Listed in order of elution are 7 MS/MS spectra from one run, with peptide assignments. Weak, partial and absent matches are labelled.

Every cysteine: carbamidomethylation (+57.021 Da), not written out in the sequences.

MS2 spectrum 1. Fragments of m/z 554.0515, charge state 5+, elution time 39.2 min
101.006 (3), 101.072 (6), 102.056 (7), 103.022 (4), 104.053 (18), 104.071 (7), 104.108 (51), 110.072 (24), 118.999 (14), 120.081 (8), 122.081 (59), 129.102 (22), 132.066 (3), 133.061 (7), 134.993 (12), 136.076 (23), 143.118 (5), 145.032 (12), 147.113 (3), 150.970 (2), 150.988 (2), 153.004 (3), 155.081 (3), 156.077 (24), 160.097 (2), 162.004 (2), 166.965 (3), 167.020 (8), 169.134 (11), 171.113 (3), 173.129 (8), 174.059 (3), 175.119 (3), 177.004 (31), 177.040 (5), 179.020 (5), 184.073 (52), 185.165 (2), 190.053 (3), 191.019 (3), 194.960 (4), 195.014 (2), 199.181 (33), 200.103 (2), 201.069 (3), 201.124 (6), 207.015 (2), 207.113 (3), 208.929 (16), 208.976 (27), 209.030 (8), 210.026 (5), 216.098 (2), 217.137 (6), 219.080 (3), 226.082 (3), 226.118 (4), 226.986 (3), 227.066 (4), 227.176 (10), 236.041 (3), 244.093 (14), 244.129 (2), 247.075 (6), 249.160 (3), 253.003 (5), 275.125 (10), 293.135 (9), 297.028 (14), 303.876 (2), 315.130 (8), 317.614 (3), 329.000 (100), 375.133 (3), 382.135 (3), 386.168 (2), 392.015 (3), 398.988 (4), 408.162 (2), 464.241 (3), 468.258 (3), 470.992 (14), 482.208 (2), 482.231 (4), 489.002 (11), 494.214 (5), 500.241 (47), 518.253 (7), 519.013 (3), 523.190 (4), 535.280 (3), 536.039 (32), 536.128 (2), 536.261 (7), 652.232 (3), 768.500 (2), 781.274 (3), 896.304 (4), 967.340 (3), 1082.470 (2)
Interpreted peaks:
156.077 → y1
293.135 → y2
408.162 → y3
523.190 → y4
652.232 → y5
781.274 → y6
896.304 → y7
967.340 → y8
227.176 → b2
275.125 → y2-H2O
317.614 → y5-H2O(2+)
382.135 → y6-H2O(2+)
199.181 → a2
101.072 → immonium Q
102.056 → immonium E
104.053 → immonium M
110.072 → immonium H
136.076 → immonium Y
Sequence: LLMDQAAYDKYLKNEADEEDDHH picked at isotope +3 (0.75); LLMDQAAYDKYLKN(deam)EADEEDDHH picked at isotope +2 (0.15)
Observed mass: 2765.221 Da (M+3 peak)

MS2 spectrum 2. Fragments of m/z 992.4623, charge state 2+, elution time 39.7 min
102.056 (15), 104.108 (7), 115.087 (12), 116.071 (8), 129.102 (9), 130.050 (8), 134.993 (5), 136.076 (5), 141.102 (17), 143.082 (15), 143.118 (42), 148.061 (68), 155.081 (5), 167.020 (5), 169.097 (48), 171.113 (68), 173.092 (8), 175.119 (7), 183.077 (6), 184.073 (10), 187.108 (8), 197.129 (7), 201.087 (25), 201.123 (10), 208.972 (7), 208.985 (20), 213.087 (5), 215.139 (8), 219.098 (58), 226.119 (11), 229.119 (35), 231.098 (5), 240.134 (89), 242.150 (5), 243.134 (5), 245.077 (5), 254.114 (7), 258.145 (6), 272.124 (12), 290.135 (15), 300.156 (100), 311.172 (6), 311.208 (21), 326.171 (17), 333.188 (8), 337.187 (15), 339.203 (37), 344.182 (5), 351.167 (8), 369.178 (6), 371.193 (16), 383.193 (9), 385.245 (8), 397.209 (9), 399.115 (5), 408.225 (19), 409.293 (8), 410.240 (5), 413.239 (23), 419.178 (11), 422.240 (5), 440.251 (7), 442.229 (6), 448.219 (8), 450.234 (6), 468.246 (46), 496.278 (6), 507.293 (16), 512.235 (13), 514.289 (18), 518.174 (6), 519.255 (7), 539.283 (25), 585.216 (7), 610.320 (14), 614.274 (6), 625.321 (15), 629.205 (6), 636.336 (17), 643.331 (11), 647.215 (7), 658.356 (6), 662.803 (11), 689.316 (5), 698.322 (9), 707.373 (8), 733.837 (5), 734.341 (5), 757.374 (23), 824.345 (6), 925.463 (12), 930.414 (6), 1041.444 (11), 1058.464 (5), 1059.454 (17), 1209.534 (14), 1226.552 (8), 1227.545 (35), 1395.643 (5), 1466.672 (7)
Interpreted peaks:
148.061 → y1
219.098 → y2
290.135 → y3
419.178 → y4
757.374 → y8
925.463 → y10
1226.552 → y13
171.113 → b2
300.156 → b3
413.239 → b4
514.289 → b5
643.331 → b6
930.414 → b9
1059.454 → b10
1227.545 → b12
1466.672 → b15
130.050 → y1-H2O
201.087 → y2-H2O
272.124 → y3-H2O
496.278 → b5-H2O
625.321 → b6-H2O
1041.444 → b10-H2O
1209.534 → b12-H2O
143.118 → a2
385.245 → a4
115.087 → int AA-CO
141.102 → int PA-CO
143.082 → int AA
169.097 → int PA
197.129 → int IT-H2O
201.123 → int VE-CO
213.087 → int TE-H2O
215.139 → int IT
229.119 → int VE
231.098 → int TE
240.134 → int APA
242.150 → int AAV
243.134 → int EI
245.077 → int EN(deam)
311.172 → int APAA
326.171 → int EIT-H2O
337.187 → int PAPA
339.203 → int PAAV
344.182 → int EIT
371.193 → int AAVE
408.225 → int PAPAA
468.246 → int PAAVE
507.293 → int PAPAAV
539.283 → int PAAVEA
102.056 → immonium E
Sequence: AVEITEN(deam)GDEPAPAAVEAAE (0.45); AVELTEN(deam)GDEPAPAAVEAAE (0.45)
Observed mass: 1982.910 Da

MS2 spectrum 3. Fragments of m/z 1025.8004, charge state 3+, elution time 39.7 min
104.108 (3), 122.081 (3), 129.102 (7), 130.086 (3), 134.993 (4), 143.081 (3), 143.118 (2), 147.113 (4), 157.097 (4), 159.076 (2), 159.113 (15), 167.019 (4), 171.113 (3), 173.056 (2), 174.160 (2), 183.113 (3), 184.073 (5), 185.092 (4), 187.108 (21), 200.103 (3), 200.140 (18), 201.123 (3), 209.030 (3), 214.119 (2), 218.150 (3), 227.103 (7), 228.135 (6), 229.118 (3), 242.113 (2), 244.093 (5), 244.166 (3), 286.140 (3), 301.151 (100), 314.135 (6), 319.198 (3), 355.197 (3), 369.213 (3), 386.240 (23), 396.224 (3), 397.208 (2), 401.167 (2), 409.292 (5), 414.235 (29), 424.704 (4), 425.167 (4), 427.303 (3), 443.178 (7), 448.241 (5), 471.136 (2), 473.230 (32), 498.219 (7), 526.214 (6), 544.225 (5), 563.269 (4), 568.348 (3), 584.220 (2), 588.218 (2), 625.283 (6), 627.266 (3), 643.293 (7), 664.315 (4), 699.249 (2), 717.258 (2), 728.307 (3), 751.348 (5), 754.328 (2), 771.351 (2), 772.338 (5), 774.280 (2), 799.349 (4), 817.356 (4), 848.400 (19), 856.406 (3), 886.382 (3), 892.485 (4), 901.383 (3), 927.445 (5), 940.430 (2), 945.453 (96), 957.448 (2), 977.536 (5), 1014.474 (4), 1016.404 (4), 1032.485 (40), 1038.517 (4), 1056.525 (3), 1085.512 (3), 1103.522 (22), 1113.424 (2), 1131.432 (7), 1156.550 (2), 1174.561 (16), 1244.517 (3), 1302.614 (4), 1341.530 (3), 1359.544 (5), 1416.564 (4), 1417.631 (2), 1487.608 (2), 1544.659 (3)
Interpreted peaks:
147.113 → y1
218.150 → y2
319.198 → y3
448.241 → y4
563.269 → y5
664.315 → y6
751.348 → y7
848.400 → y8
424.704 → y8(2+)
945.453 → y9
473.230 → y9(2+)
1032.485 → y10
1103.522 → y11
1174.561 → y12
1302.614 → y14
187.108 → b2
301.151 → b3
414.235 → b4
856.406 → b8
957.448 → b9
1056.525 → b10
1544.659 → b14
129.102 → y1-H2O
130.086 → y1-NH3
200.140 → y2-H2O
201.123 → y2-NH3
927.445 → y9-H2O
1014.474 → y10-H2O
1085.512 → y11-H2O
1156.550 → y12-H2O
643.293 → y14-NH3(2+)
396.224 → b4-H2O
397.208 → b4-NH3
940.430 → b9-NH3
1038.517 → b10-H2O
159.113 → a2
386.240 → a4
143.081 → int AA
157.097 → int SP-CO
159.076 → int AS
173.056 → int DG
185.092 → int SP
200.103 → int GAA
214.119 → int VN
227.103 → int PE
228.135 → int NI
229.118 → int VE
244.093 → int DGA
286.140 → int LDG
314.135 → int PES
401.167 → int DLDG
443.178 → int PESE
498.219 → int PPSTD
544.225 → int PESET
627.266 → int PPSTDE
Sequence: SVNIPESETVEEDDLDGAAASPPSTDETAK picked at isotope +1 (0.99)
Formula: C126H200N32O57; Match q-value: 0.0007; Observed mass: 3074.379 Da (M+1 peak); Order taken from the database: S1-V2, P5-E8, E11-D14, L15-D16, G17-A18

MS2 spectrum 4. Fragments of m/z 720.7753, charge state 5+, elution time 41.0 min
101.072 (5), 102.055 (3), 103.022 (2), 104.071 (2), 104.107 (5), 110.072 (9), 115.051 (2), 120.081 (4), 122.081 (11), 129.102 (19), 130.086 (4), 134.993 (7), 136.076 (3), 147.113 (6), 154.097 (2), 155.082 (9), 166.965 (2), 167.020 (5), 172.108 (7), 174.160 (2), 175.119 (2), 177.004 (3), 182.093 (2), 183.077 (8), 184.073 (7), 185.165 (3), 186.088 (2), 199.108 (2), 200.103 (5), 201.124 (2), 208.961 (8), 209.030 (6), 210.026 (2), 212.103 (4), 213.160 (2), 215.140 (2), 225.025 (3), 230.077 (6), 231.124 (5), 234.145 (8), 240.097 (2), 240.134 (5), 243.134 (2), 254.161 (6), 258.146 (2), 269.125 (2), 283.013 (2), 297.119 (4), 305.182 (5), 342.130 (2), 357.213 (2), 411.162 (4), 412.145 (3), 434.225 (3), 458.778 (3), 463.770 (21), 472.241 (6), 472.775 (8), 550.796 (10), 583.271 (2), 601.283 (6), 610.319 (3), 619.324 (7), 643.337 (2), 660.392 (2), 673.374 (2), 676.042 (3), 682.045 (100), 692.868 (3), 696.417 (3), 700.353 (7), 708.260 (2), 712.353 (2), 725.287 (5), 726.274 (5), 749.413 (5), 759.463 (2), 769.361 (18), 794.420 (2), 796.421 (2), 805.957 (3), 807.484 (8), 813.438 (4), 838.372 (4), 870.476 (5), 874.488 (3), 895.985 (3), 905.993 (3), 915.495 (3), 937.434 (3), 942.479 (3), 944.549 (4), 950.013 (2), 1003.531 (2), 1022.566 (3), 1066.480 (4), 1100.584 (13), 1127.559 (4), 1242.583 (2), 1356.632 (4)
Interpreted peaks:
147.113 → y1
234.145 → y2
305.182 → y3
434.225 → y4
660.392 → y6
759.463 → y7
874.488 → y8
1003.531 → y9
1100.584 → y10
550.796 → y10(2+)
619.324 → y11(2+)
895.985 → y17(2+)
1022.566 → y19(2+)
682.045 → y19(3+)
796.421 → y22(3+)
200.103 → b2
129.102 → y1-H2O
130.086 → y1-NH3
610.319 → y11-H2O(2+)
182.093 → b2-H2O
183.077 → b2-NH3
240.097 → b3-NH3
297.119 → b4-NH3
411.162 → b5-H2O
412.145 → b5-NH3
725.287 → b8-H2O
726.274 → b8-NH3
838.372 → b9-H2O
937.434 → b10-H2O
1066.480 → b11-H2O
769.361 → b15-H2O(2+)
101.072 → a1
172.108 → a2
115.051 → int GG
185.165 → int IV-CO
186.088 → int GQ
199.108 → int PT
213.160 → int IV
215.140 → int TI
230.077 → int GGD
240.134 → int EK-H2O
243.134 → int EI
254.161 → int PR
258.146 → int EK
342.130 → int PED
357.213 → int VEK
472.241 → int KIDD
102.055 → immonium E
110.072 → immonium H
Sequence: QAGGDGQEIVEKIDDPRPTIGGKHPEDVLIEASK picked at isotope +1 (0.90)
Formula: C154H252N44O55; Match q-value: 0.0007; Observed mass: 3598.840 Da (M+1 peak); Order taken from the database: Q1-A2, G3-K12, I13-D15, P16-R17, P18-K23

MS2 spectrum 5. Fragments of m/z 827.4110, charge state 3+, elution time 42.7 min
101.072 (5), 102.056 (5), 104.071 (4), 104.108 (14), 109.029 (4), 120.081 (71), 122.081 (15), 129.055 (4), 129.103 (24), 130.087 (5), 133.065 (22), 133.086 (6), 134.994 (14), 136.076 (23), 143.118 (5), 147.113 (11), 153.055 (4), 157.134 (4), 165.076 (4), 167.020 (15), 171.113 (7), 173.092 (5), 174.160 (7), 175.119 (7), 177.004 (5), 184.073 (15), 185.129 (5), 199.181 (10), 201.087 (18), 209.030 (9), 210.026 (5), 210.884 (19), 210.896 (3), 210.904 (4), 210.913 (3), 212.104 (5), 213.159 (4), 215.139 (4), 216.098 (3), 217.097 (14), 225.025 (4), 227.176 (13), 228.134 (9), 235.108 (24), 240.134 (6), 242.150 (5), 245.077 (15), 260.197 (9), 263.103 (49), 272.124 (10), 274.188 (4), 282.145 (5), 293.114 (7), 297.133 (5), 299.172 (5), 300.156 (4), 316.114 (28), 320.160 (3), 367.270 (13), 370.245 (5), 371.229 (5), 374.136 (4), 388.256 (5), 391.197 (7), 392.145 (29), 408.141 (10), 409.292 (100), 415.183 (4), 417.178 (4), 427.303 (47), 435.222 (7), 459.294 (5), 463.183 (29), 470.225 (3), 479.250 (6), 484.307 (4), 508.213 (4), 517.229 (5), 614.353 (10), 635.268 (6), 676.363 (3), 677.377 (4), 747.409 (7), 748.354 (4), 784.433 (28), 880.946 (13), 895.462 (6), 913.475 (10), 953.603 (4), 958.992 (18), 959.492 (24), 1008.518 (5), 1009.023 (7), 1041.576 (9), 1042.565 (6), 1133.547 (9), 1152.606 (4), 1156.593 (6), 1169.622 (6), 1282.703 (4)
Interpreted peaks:
147.113 → y1
260.197 → y2
388.256 → y3
459.294 → y4
784.433 → y7
913.475 → y8
1041.576 → y9
1169.622 → y10
1282.703 → y11
677.377 → y12(2+)
880.946 → y15(2+)
958.992 → y17(2+)
1008.518 → y18(2+)
263.103 → b2
392.145 → b3
463.183 → b4
129.103 → y1-H2O
130.087 → y1-NH3
370.245 → y3-H2O
371.229 → y3-NH3
895.462 → y8-H2O
1152.606 → y10-NH3
374.136 → b3-H2O
235.108 → a2
228.134 → int AVG
282.145 → int EAV-H2O
300.156 → int EAV
316.114 → int DEA
320.160 → int GVY
408.141 → int YED
415.183 → int DEAV
101.072 → immonium Q
102.056 → immonium E
120.081 → immonium F
136.076 → immonium Y
959.492 → y17(2+) iso1
1009.023 → y18(2+) iso1
Sequence: FDEAVGVYEDALQKEPNNAQLK picked at isotope +2 (0.99)
Formula: C109H168N28O38; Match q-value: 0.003; Observed mass: 2479.211 Da (M+2 peak); Order taken from the database: F1-D2, G6-V7, Y8-D10, P16-N18

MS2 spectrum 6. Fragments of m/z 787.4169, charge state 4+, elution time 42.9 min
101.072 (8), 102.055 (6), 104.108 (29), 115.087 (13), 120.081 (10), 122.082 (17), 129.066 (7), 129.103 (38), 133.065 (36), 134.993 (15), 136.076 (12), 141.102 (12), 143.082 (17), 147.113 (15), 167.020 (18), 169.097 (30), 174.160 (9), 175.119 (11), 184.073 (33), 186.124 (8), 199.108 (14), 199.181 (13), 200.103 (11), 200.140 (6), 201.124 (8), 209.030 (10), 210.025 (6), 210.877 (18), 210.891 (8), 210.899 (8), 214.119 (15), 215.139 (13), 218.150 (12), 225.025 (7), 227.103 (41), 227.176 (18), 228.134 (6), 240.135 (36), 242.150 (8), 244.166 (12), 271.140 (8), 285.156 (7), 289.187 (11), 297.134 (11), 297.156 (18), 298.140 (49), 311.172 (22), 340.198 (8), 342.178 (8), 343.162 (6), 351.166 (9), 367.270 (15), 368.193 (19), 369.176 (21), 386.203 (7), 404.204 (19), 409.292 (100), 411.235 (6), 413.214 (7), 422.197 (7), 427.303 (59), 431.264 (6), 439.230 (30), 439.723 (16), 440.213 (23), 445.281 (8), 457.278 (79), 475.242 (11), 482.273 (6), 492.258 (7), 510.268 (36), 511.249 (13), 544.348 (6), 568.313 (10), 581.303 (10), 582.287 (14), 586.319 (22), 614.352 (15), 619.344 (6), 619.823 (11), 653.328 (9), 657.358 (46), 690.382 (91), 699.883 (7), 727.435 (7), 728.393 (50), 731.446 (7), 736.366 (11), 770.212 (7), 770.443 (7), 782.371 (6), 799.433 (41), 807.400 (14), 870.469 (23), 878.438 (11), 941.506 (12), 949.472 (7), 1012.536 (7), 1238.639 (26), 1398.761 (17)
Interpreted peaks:
147.113 → y1
218.150 → y2
289.187 → y3
457.278 → y5
586.319 → y6
657.358 → y7
728.393 → y8
799.433 → y9
870.469 → y10
941.506 → y11
1012.536 → y12
1238.639 → y14
619.823 → y14(2+)
770.443 → b7
1398.761 → b15
699.883 → b15(2+)
129.103 → y1-H2O
200.140 → y2-H2O
201.124 → y2-NH3
568.313 → y6-H2O
200.103 → int GAA
214.119 → int AAA
228.134 → int VGA
240.135 → int AAP
271.140 → int NVG
285.156 → int AAAA
297.156 → int GAAP
298.140 → int APE
311.172 → int AAPA
343.162 → int EAAA
368.193 → int PAAGA
369.176 → int AAPE
439.230 → int PAAGAA
440.213 → int PEAAA
511.249 → int PEAAAA
102.055 → immonium E
Sequence: VKDLLSNVGSSVGAAPAAGAAAPEAAAAAAEPAAAK picked at isotope +1 (0.90)
Formula: C135H225N39O47; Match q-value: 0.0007; Observed mass: 3145.638 Da (M+1 peak); Order taken from the database: V1-N7, V8-A15, P16-A22, P23-E24, P32-A33

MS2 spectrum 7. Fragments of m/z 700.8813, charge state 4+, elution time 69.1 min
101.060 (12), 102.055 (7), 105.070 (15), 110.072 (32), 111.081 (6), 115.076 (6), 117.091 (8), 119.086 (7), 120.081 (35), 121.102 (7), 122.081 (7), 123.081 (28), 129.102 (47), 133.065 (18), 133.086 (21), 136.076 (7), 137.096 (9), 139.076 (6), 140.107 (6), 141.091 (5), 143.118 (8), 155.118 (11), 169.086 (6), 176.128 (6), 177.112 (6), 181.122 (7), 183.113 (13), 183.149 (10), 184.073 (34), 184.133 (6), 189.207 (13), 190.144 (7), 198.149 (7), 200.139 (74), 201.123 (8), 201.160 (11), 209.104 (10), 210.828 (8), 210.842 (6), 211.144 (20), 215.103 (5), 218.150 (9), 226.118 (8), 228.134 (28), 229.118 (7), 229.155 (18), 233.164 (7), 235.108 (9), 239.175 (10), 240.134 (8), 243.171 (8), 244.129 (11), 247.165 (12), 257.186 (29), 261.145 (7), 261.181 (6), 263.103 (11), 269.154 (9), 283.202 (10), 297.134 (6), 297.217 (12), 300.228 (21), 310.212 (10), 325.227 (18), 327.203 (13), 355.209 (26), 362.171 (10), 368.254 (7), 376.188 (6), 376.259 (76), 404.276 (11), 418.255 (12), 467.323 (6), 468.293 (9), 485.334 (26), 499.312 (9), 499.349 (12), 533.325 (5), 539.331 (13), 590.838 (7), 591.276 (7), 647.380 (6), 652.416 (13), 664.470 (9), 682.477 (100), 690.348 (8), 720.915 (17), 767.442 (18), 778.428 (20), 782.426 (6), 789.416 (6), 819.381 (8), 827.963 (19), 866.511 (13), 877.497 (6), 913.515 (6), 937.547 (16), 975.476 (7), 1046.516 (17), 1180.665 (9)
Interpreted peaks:
218.150 → y2
355.209 → y3
468.293 → y4
539.331 → y5
652.416 → y6
767.442 → y7
866.511 → y8
937.547 → y9
533.325 → y10(2+)
1180.665 → y11
590.838 → y11(2+)
647.380 → y12(2+)
720.915 → y13(2+)
778.428 → y14(2+)
827.963 → y15(2+)
877.497 → y16(2+)
228.134 → b2
327.203 → b3
975.476 → b8
1046.516 → b9
129.102 → y1-H2O
201.123 → y2-NH3
200.139 → a2
362.171 → int VDF
376.188 → int DFI
102.055 → immonium E
110.072 → immonium H
120.081 → immonium F
Sequence: NLVEKDFEAVVDFIDKAVDIAIHAK picked at isotope +1 (0.99)
Formula: C128H203N31O39; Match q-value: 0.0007; Observed mass: 2799.496 Da (M+1 peak); Order taken from the database: N1-L2, E4-E8, A24-K25

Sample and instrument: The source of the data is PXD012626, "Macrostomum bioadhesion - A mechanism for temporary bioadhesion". The origin of the sample is Macrostomum lignano. The study identifies the proteins behind temporary adhesion in the flatworm Macrostomum lignano. Adhesive footprints from intact and tail-amputated worms, deglycosylated tail tissue, and lectin PNA pull-downs with blocked-lectin controls were analysed by LC-MS/MS after digestion with different proteases. Digestion enzyme: trypsin. Fragmentation was carried out by HCD, with Q Exactive as the instrument.